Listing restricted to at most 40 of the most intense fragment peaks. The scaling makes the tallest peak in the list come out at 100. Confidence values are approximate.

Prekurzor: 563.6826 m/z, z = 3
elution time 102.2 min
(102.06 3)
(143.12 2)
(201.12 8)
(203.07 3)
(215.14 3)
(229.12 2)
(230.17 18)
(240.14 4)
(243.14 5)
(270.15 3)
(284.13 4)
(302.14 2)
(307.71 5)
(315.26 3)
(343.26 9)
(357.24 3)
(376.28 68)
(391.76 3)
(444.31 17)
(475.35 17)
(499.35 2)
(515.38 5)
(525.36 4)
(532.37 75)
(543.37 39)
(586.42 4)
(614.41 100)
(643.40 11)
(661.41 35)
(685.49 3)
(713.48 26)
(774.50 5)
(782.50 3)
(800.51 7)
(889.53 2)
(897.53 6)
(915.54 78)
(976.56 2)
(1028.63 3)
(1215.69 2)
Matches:
* [TMT6plex]-LTVAVSDLEGVK[TMT6plex] - 99%
Modified residues: a TMT 6/10/11-plex tag on the N-terminus and a TMT 6/10/11-plex tag on K12
Precursor error: +7.9 ppm
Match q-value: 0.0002
Protein match: Peptidase U32 (Dhaf_0229, B8G0M8)
Residues: 576-587
Protein's organism: Desulfitobacterium hafniense
Neutral mass: 1688.026 Da
Order taken from the database: none
Peak labels:
(102.06 3) [imm E]
(143.12 2) [?]
(201.12 8) [internal-TV]
(203.07 3) [internal-SD]
(215.14 3) [internal-LE-28]
(229.12 2) [internal-DL]
(230.17 18) [intact tag]
(240.14 4) [?]
(243.14 5) [internal-LE]
(270.15 3) [?]
(284.13 4) [internal-VSD-18]
(302.14 2) [internal-VSD]
(307.71 5) [?]
(315.26 3) [a1]
(343.26 9) [b1]
(357.24 3) [?]
(376.28 68) [y1]
(391.76 3) [?]
(444.31 17) [b2]
(475.35 17) [y2]
(499.35 2) [?]
(515.38 5) [a3]
(525.36 4) [b3-18]
(532.37 75) [y3]
(543.37 39) [b3]
(586.42 4) [a4]
(614.41 100) [b4]
(643.40 11) [y4-18]
(661.41 35) [y4]
(685.49 3) [a5]
(713.48 26) [b5]
(774.50 5) [y5]
(782.50 3) [b6-18]
(800.51 7) [b6]
(889.53 2) [y6]
(897.53 6) [b7-18]
(915.54 78) [b7]
(976.56 2) [y7]
(1028.63 3) [b8]
(1215.69 2) [?]

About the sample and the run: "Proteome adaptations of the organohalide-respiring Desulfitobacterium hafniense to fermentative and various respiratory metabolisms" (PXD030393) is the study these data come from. The sample was sourced from Desulfitobacterium hafniense DCB-2. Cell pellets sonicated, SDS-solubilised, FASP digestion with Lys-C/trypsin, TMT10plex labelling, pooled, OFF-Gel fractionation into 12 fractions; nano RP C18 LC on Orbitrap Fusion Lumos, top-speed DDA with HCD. Protease used: trypsin. Measured on Orbitrap Fusion Lumos (HCD).